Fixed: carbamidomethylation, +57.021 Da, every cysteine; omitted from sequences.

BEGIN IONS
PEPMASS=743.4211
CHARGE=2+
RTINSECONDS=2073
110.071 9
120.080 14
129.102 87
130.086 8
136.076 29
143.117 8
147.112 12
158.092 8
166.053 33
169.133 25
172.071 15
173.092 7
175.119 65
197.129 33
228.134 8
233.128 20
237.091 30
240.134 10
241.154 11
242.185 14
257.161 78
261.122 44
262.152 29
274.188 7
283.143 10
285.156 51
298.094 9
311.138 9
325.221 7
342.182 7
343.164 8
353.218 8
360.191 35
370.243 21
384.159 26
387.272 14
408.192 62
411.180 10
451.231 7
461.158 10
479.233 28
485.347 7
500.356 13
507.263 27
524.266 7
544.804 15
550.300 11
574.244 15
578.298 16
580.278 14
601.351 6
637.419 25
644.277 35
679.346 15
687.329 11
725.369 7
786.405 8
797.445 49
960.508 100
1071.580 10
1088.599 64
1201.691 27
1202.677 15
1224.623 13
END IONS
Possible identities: {"GGGLLKYCHLLVR": "confident"}
Formula: C67H112N20O16S
Error: -0.6 ppm
Share of listed intensity explained: 47%
Bonds covered: 10 of 12
Peak annotations:
immonium H 110.07
immonium Y 136.08
y1-NH3 158.09
b3 172.07
y1 175.12
int. GGL 228.13
int. LK 242.19
y2-NH3 257.16
y2 274.19
b4 285.16
y3-NH3 370.24
y3 387.27
int. CHL 411.18
int. YCH 461.16
y4 500.36
int. CHLL 524.27
y8++ 544.80
int. YCHL 574.24
y9++ 601.35
y5 637.42
y6 797.45
y7 960.51
y8-NH3 1071.58
y8 1088.60
y9 1201.69

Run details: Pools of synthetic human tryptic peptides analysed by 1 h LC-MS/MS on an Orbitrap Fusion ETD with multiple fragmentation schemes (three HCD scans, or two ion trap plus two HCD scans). Note that fragmentation was by HCD. Material: synthetic peptides.